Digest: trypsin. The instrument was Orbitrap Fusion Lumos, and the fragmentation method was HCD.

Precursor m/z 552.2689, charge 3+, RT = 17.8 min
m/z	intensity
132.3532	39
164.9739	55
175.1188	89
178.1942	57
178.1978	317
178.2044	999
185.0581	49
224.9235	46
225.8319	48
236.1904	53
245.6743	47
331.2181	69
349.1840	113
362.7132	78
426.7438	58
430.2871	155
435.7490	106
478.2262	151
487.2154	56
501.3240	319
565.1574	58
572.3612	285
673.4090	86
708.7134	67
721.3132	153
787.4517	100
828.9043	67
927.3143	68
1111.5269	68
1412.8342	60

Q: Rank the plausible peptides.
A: (tmt)-TVAATNM(ox)NEESSR
Confidence: 0.99
Runners-up: none found

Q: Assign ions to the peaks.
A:
175.1188: y1
331.2181: b1
349.1840: y3
430.2871: b2
478.2262: y4
501.3240: b3
572.3612: b4
673.4090: b5
721.3132: y6
787.4517: b6

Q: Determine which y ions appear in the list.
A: y1, y3, y4 and y6.